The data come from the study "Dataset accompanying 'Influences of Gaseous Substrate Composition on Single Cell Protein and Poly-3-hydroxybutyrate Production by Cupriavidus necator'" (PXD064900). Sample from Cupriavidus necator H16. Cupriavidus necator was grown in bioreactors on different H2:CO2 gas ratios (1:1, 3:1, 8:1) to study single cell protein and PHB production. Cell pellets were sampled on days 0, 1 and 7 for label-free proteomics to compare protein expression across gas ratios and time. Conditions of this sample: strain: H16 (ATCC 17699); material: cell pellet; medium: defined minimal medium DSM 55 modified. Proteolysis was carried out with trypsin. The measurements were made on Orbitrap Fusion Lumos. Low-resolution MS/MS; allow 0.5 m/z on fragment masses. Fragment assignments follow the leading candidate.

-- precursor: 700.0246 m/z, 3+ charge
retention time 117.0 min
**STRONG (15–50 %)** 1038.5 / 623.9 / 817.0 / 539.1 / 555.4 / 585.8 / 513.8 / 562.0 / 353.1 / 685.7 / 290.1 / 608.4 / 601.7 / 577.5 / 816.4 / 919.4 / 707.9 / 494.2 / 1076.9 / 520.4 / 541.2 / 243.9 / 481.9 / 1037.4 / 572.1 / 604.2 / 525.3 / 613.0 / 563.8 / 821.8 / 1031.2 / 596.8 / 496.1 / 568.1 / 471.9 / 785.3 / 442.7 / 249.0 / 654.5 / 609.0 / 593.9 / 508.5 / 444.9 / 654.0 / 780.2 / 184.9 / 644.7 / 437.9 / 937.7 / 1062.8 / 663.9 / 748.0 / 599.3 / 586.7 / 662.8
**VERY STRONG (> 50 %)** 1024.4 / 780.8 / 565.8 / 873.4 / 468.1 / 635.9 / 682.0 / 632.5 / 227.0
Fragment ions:
m/z 437.9: y3
m/z 1024.4: y9
m/z 780.8: y14^2
m/z 873.4: y16^2
m/z 937.7: y17^2
m/z 353.1: b3
m/z 468.1: b4
m/z 539.1: b5
Plausible peptides:
  (pyro)-QIQDAFFAAVGGTNEKYKK (very likely, 90%)
Mods: cyclisation to pyroglutamate on the N-terminus
Formula: C96H144N24O29
Error: -0.5 ppm
Intensity explained: 19%
Cleavages seen: 6 of 18
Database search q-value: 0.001
Taxon: Cupriavidus necator